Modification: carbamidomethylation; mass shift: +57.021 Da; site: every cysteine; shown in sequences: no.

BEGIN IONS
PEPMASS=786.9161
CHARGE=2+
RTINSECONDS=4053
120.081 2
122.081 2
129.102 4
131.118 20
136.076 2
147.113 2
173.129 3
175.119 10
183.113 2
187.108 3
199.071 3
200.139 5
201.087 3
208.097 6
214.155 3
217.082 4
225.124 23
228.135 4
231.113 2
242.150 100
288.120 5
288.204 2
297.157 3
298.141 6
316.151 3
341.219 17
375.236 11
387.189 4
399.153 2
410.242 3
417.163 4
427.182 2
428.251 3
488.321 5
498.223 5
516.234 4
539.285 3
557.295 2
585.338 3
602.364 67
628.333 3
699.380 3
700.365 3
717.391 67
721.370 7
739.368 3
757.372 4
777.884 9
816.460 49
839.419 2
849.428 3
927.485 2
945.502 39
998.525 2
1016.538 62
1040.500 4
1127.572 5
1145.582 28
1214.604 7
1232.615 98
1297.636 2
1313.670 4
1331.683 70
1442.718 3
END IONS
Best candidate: LQVSEAEVN[Deamidated]NISIR
Probability: 99%
Modified residues: deamidation on N9
Calculated monoisotopic mass: 1571.8155 Da
Matched intensity: 90%
Bond coverage: 12 of 13
Precursor neutral mass: 1571.818 Da
Annotated peaks:
mz,ion
242.150,b2
1232.615,y11
1331.683,y12
717.391,y6
602.364,y5
1016.538,y9
816.460,y7
945.502,y8
1145.582,y10
225.124,b2-NH3
341.219,b3
375.236,y3
175.119,y1
721.370,y13-H2O++
1214.604,y11-H2O
298.141,internal VSE-H2O
1127.572,y10-H2O
488.321,y4
288.120,internal SEA
200.139,internal QV-CO
1313.670,y12-H2O
417.163,internal SEAE
757.372,b7
217.082,internal SE
228.135,internal QV
387.189,internal VSEA
739.368,b7-H2O
699.380,y6-H2O
700.365,y6-NH3
410.242,b4-H2O
428.251,b4
187.108,internal VS
1442.718,y13-NH3
199.071,internal SE-H2O
539.285,b5-H2O
214.155,a2
201.087,internal EA
585.338,y5-NH3
628.333,b6
316.151,internal VSE
927.485,y8-H2O
288.204,y2
839.419,b8-NH3
557.295,b5
998.525,y9-H2O

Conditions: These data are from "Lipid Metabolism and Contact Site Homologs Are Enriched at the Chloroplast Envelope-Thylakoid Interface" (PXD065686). The specimen is from Lathyrus oleraceus. Experimental condition: material: chloroplast membrane fraction; extract: sucrose gradient membrane fraction, in-gel tryptic digest. The peptides result from digestion with trypsin. Acquired on Orbitrap Eclipse.